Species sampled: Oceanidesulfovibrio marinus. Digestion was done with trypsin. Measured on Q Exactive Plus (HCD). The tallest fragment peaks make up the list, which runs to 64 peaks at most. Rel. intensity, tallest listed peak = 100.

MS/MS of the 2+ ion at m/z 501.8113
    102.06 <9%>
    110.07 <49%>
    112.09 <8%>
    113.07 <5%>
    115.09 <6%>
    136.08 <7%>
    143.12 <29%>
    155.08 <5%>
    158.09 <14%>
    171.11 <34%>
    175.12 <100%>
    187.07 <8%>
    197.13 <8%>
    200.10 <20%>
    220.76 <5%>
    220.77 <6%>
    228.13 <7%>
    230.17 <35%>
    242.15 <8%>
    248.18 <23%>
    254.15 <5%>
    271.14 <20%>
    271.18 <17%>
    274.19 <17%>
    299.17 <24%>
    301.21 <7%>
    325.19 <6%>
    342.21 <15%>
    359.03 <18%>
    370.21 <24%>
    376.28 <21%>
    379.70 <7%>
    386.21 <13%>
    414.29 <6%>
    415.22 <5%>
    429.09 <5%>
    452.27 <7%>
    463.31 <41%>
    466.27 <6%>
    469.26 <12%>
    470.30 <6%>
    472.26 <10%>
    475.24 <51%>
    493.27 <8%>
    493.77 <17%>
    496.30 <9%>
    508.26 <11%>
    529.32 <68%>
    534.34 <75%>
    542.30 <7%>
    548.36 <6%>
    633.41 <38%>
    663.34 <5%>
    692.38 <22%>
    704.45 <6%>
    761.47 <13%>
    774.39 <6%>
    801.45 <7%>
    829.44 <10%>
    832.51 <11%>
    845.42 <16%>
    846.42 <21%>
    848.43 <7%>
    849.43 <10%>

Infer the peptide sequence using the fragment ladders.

The precursor, m/z 501.8113 with charge state 2+, has neutral mass 1001.608 Da.

y series | from C-terminus | start H2O + H+ (19.018):
y1 376.28: +357.26 = K(+229.16)
y2 463.31: +87.03 = S
y3 534.34: +71.03 = A
y4 633.41: +99.07 = V
y5 704.45: +71.04 = A
y6 761.47: +57.02 = G
y7 832.51: +71.04 = A
From the end of the y ladder to the whole peptide (MH+): 170.11 = a gap (could be A + V, or G + L/I, in either order)

b fragments, read from the N-terminus, starting with one proton (1.007):
b2 171.11: +170.10 = a gap (could be A + V, or G + L/I, in either order)
b3 242.15: +71.04 = A
b4 299.17: +57.02 = G
b5 370.21: +71.04 = A

Partial sequence: <170.10>AGAVASK(tmt).

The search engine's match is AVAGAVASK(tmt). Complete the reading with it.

170.10 Da is AV, whose residues add up to 170.106.
Calculated mass 1001.607 Da; observed 1001.608 Da.

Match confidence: 99%
Marked peaks:
376.28,y1
463.31,y2
534.34,y3
633.41,y4
704.45,y5
761.47,y6
832.51,y7
171.11,b2
242.15,b3
299.17,b4
370.21,b5
143.12,a2
271.18,a4
342.21,a5
200.10,int AGA
228.13,int VAG
230.17,tag ion